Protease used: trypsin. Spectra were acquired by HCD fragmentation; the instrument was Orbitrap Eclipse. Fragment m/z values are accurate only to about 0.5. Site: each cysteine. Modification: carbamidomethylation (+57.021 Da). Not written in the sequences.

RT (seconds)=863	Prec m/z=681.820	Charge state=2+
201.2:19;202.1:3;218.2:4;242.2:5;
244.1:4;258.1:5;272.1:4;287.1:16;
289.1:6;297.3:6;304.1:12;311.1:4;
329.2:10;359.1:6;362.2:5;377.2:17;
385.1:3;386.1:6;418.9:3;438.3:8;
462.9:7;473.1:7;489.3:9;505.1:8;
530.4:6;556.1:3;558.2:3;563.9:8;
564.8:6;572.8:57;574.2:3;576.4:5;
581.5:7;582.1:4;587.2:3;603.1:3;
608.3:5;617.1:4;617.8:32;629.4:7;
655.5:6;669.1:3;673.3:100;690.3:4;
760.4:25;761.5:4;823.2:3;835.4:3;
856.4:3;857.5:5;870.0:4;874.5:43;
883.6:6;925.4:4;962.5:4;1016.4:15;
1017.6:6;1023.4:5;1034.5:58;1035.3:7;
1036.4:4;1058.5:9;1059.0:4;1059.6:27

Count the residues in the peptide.
12 amino acid residues.

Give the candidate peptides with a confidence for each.
SLQCNSPAQTEK
Match probability: 99%

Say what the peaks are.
{"201.2": "b2", "258.1": "y2-H2O", "311.1": "b3-H2O", "329.2": "b3", "377.2": "y3", "489.3": "b4", "572.8": "y10-H2O++", "576.4": "y5", "690.3": "b6", "760.4": "y7", "761.5": "y7 isotope", "856.4": "y8-H2O", "857.5": "y8-NH3", "874.5": "y8", "1016.4": "y9-H2O", "1034.5": "y9", "1035.3": "y9 isotope", "1059.6": "a10"}

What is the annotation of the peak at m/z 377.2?
Assignment for m/z 377.2: y3, i.e. the last 3 residues (TEK), charge 1+.